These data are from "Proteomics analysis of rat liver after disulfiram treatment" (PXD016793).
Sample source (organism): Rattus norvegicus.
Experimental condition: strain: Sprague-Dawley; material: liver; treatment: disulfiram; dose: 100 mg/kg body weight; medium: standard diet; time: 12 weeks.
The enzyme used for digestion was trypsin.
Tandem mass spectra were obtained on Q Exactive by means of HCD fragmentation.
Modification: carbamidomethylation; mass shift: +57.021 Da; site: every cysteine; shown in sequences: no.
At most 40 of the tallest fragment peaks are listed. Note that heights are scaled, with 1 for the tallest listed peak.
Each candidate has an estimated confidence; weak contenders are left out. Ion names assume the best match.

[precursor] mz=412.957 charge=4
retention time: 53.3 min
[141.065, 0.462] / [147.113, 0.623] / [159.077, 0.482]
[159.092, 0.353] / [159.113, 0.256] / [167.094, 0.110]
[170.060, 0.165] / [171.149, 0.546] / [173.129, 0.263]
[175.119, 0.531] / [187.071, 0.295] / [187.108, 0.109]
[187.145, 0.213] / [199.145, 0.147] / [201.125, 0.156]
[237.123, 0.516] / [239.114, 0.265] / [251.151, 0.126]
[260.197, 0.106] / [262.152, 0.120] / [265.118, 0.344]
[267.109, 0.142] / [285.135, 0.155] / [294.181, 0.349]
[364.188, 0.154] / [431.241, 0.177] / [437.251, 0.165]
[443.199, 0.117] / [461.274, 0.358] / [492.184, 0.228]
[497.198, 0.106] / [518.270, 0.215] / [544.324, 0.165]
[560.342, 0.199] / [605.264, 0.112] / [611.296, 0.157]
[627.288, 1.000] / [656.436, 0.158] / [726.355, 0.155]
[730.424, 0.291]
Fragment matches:
147.113 y1
159.077 a2
187.071 b2
294.181 y2
431.241 y3
437.251 internal HSVL
497.198 internal ETHE
544.324 y4
730.424 y6
Proposed sequence: GETHEEVHSVLHFK
How sure: good, 90%
Molecular formula: C73H109N21O23 | Bond coverage: 6 of 13 | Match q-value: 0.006 | Protein match: Heparin cofactor 2 (Serpind1, Q64268) | Residues: 151-164 | Taxon: Rattus norvegicus